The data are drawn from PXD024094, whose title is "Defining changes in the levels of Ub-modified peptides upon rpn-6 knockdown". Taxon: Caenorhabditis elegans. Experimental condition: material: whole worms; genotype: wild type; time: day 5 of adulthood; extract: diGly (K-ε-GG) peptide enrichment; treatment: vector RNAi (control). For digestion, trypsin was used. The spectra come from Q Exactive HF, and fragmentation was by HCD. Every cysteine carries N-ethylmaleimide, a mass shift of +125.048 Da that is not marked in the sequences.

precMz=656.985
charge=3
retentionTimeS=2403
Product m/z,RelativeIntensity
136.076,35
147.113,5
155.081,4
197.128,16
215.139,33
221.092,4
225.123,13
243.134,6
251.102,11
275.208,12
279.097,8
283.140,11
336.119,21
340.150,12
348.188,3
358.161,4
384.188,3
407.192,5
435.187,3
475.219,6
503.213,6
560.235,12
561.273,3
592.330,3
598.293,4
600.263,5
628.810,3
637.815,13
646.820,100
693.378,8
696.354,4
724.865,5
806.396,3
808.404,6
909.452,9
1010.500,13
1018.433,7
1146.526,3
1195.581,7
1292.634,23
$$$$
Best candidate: ELDYGVPGQTTDTTTDKK, probability 99%
Modifications: none
Formula: C83H133N21O34
Calculated monoisotopic mass: 1967.9324 Da
Cleavages seen: 13 of 17
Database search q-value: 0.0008
Species: Caenorhabditis elegans
Order not fixed by the main ion series: E1-L2, G8-Q9, T14-D16
Assigned peaks: 136.076 (Y immonium); 147.113 (y1); 155.081 (PG internal); 197.128 (VP internal); 215.139 (a2); 221.092 (YG internal); 225.123 (b2-H2O); 243.134 (b2); 251.102 (DY-CO internal); 275.208 (y2); 279.097 (DY internal); 283.140 (PGQ internal); 336.119 (DYG internal); 340.150 (b3-H2O); 358.161 (b3); 384.188 (PGQT internal); 435.187 (DYGV internal); 503.213 (b4-H2O); 560.235 (b5-H2O); 561.273 (y10-NH3^2); 592.330 (y5); 598.293 (y11^2); 600.263 (PGQTTD internal); 637.815 (y12-H2O^2); 646.820 (y12^2); 693.378 (y6); 696.354 (y13^2); 724.865 (y14^2); 806.396 (y15^2); 808.404 (y7); 909.452 (y8); 1010.500 (y9); 1195.581 (y11); 1292.634 (y12)